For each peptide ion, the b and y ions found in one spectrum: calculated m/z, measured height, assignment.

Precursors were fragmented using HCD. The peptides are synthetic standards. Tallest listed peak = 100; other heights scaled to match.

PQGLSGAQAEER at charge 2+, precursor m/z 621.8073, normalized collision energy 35
175.119 17 y1
226.119 65 b2
283.140 43 b3
304.162 23 y2
352.172 1 y6(2+)
396.224 12 b4
424.199 2 y8(2+)
433.204 8 y3
483.256 4 b5
504.241 16 y4
573.281 3 y11(2+)
611.315 1 b7
632.300 12 y5
703.337 9 y6
739.373 1 b8
760.358 34 y7
847.390 71 y8
960.474 15 y9
1017.496 100 y10
1145.555 18 y11

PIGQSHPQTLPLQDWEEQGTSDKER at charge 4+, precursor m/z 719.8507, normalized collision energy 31
175.119 25 y1
211.144 46 b2
216.632 4 y3(2+)
268.166 6 b3
304.162 6 y2
368.185 4 y6(2+)
396.224 9 b4
396.696 12 y7(2+)
423.217 13 b8(2+)
432.257 23 y3
460.725 18 y8(2+)
473.741 42 b9(2+)
483.256 4 b5
525.247 25 y9(2+)
530.283 42 b10(2+)
547.283 9 y4
578.809 16 b11(2+)
589.768 15 y10(2+)
606.615 18 y15(3+)
620.315 50 b6
635.351 20 b12(2+)
682.807 28 y11(2+)
699.380 16 b13(2+)
735.363 20 y6
740.321 18 y12(2+)
753.029 35 y19(3+)
756.894 59 b14(2+)
792.385 78 y7
804.350 21 y13(2+)
827.726 7 y21(3+)
845.426 8 b8
849.934 8 b15(2+)
860.892 10 y14(2+)
889.420 100 y23(3+)
901.428 12 b24(3+)
909.419 96 y15(2+)
920.443 40 y8
927.114 38 y24(3+)
946.474 9 b9
965.961 11 y16(2+)
1016.485 14 y17(2+)
1049.486 41 y9
1059.558 48 b10
1129.040 27 y19(2+)
1178.528 29 y10
1479.635 11 y12

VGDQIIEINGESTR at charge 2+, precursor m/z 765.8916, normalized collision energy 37
157.097 8 b2
175.119 11 y1
272.124 20 b3
276.167 4 y2
363.199 16 y3
400.183 30 b4
492.241 4 y4
513.267 9 b5
549.263 13 y5
626.351 1 b6
663.306 32 y6
755.393 1 b7
776.390 40 y7
905.432 68 y8
1018.516 100 y9
1131.600 23 y10
1259.659 2 y11
1374.686 1 y12
1431.707 3 y13

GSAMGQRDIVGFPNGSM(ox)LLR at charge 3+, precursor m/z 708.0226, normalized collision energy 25
175.119 3 y1
216.098 2 b3
452.239 100 y8(2+)
458.719 3 b9(2+)
508.253 3 b10(2+)
525.774 10 y9(2+)
536.764 5 b11(2+)
554.284 2 y10(2+)
610.298 8 b12(2+)
688.320 3 b7
692.376 9 y6
806.419 10 y7
888.465 12 y16(2+)
903.472 73 y8
916.431 9 b9
953.985 6 y17(2+)
989.503 3 y18(2+)
1015.499 11 b10
1072.520 19 b11
1107.562 13 y10
1219.589 31 b12

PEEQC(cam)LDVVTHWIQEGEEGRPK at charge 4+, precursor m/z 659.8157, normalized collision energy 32
147.113 14 y1
227.103 56 b2
244.166 38 y2
258.136 6 y7(3+)
293.669 13 y5(2+)
356.145 39 b3
358.190 7 y6(2+)
386.701 47 y7(2+)
451.222 13 y8(2+)
457.288 78 y4
484.204 54 b4
489.244 13 y12(3+)
515.252 12 y9(2+)
522.927 12 y13(3+)
555.950 6 y14(3+)
571.794 12 y10(2+)
586.331 98 y5
588.972 9 y15(3+)
627.315 7 y16(3+)
644.234 69 b5
654.798 31 b11(2+)
664.833 19 y11(2+)
715.373 41 y6
718.353 6 y18(3+)
733.363 49 y12(2+)
747.838 54 b12(2+)
757.319 15 b6
772.395 100 y7
783.887 52 y13(2+)
804.380 37 b13(2+)
833.421 44 y14(2+)
868.409 26 b14(2+)
872.345 77 b7
882.955 32 y15(2+)
901.437 57 y8
932.930 8 b15(2+)
940.469 61 y16(2+)
961.441 7 b16(2+)
971.414 22 b8
997.010 11 y17(2+)
1029.496 25 y9
1077.026 9 y18(2+)
1142.580 16 y10
1328.659 17 y11

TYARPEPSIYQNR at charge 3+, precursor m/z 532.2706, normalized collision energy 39
175.119 100 y1
265.118 16 b2
289.162 16 y2
417.220 47 y3
439.230 9 y7(2+)
492.257 17 b4
580.284 97 y4
589.309 10 b5
630.328 14 y10(2+)
665.847 62 y11(2+)
693.368 32 y5
718.352 37 b6
747.378 22 y12(2+)
780.400 25 y6
877.453 25 y7
902.437 24 b8
1103.548 18 y9

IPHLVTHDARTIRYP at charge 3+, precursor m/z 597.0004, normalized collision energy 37
116.071 15 y1
211.144 5 b2
279.134 3 y2
348.203 9 b3
435.235 3 y3
438.756 100 y7(2+)
496.270 6 y8(2+)
548.319 4 y4
564.799 5 y9(2+)
615.323 22 y10(2+)
649.367 8 y5
664.857 78 y11(2+)
721.399 94 y12(2+)
789.929 40 y13(2+)
838.455 7 y14(2+)
876.505 8 y7

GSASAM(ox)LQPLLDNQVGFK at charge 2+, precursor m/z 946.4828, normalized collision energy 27
147.113 4 y1
294.181 2 y2
351.203 17 y3
374.167 1 b5
450.271 6 y4
565.814 2 y10(2+)
578.330 3 y5
634.286 1 b7
692.373 10 y6
762.345 16 b8
807.400 15 y7
920.484 10 y8
972.482 2 b10
1033.568 3 y9
1085.566 3 b11
1130.620 100 y10
1200.593 1 b12
1442.694 1 b14

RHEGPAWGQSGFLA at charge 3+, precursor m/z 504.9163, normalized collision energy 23
203.139 15 y2
240.619 1 b4(2+)
289.146 1 b5(2+)
294.167 1 b2
324.664 1 b6(2+)
350.207 1 y3
417.704 1 b7(2+)
423.210 1 b3
446.215 1 b8(2+)
480.231 1 b4
494.261 1 y5
510.244 7 b9(2+)
553.760 4 b10(2+)
577.284 1 b5
582.271 60 b11(2+)
648.321 3 b6
655.805 100 b12(2+)
679.341 1 y7
712.347 20 b13(2+)
834.401 3 b7
891.422 1 b8
936.457 1 y9
1019.481 1 b9
1163.534 2 b11
1310.603 1 b12

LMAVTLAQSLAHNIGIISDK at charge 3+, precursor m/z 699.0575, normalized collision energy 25
147.113 2 y1
245.132 31 b2
316.169 22 b3
349.172 3 y3
415.237 7 b4
462.256 2 y4
516.285 2 b5
629.369 2 b6
632.361 4 y6
698.383 5 y13(2+)
733.902 21 y14(2+)
790.444 18 y15(2+)
840.968 61 y16(2+)
890.502 29 y17(2+)
917.516 3 b18(2+)
926.020 100 y18(2+)
991.541 13 y19(2+)
996.547 2 y9

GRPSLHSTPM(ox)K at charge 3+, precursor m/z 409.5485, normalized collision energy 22
147.113 14 y1
214.130 4 b2
294.148 3 y2
311.183 26 b3
324.682 100 b6(2+)
358.673 37 y6(2+)
368.198 31 b7(2+)
391.201 30 y3
398.215 11 b4
415.215 1 y7(2+)
418.722 28 b8(2+)
467.249 1 b9(2+)
492.249 16 y4
507.258 13 y9(2+)
511.299 59 b5
540.766 42 b10(2+)
579.281 68 y5
648.358 7 b6
716.340 4 y6
735.390 1 b7
836.437 7 b8

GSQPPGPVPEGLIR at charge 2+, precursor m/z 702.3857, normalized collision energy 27
145.061 1 b2
175.119 1 y1
273.119 3 b3
288.203 1 y2
370.172 3 b4
401.287 1 y3
440.766 1 y8(2+)
458.309 1 y4
467.225 1 b5
469.277 1 y9(2+)
517.803 3 y10(2+)
524.246 1 b6
566.330 100 y11(2+)
587.351 1 y5
630.359 1 y12(2+)
684.404 5 y6
720.367 1 b8
783.472 1 y7
880.525 2 y8
937.547 1 y9
946.463 1 b10
1034.599 7 y10
1116.568 1 b12
1131.652 6 y11
1229.652 1 b13

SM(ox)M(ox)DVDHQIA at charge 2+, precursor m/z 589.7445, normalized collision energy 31
203.139 15 y2
235.075 70 b2
331.198 5 y3
382.110 10 b3
424.649 14 b7(2+)
468.257 12 y4
472.711 4 y8(2+)
488.679 100 b8(2+)
497.137 13 b4
545.221 7 b9(2+)
546.228 6 y9(2+)
583.283 12 y5
596.205 7 b5
682.352 10 y6
711.232 10 b6
797.379 20 y7
848.291 32 b7
944.414 52 y8
976.350 24 b8

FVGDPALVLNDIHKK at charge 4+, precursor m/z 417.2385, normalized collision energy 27
147.113 59 y1
247.144 20 b2
275.208 13 y2
377.714 20 y6(2+)
412.267 20 y3
416.587 23 y11(3+)
419.193 52 b4
434.256 98 y7(2+)
483.790 100 y8(2+)
516.245 56 b5
525.351 17 y4
540.332 49 y9(2+)
575.851 10 y10(2+)
587.282 73 b6
624.377 11 y11(2+)
640.378 20 y5
700.366 19 b7
754.421 60 y6
867.505 51 y7